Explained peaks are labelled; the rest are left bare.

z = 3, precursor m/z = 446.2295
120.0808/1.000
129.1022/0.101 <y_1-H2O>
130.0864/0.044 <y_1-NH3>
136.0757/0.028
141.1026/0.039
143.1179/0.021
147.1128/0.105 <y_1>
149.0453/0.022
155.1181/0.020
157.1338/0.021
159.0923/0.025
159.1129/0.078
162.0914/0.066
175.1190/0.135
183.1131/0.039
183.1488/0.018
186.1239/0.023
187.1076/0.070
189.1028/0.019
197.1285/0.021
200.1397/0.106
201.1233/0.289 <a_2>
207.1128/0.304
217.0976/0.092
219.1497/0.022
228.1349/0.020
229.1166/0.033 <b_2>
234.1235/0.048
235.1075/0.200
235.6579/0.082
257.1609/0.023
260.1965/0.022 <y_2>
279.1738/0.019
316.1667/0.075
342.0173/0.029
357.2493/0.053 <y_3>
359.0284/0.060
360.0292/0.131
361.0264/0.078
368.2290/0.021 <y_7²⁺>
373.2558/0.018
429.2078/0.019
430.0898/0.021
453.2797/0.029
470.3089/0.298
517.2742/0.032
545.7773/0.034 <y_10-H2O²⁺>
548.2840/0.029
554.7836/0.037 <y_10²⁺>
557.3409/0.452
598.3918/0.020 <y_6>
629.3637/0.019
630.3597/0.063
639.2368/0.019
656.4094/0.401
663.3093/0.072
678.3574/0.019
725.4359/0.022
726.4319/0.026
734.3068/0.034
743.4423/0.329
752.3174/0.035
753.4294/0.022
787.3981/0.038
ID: DLEEDHAGIPLK, probability 90%
Modifications: none; Calculated mass: 1335.6670 Da; Bond coverage: 6 of 11; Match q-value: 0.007; Observed mass: 1335.667 Da; Residues whose order the peaks leave open: D1-L2, E3-D5, A7-I9

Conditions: Experimental condition: organism: Turritopsis sp; material: cyst; treatment: mechanical injury. Peptides were generated by digestion with trypsin. How were the spectra acquired? On LTQ Orbitrap, using HCD.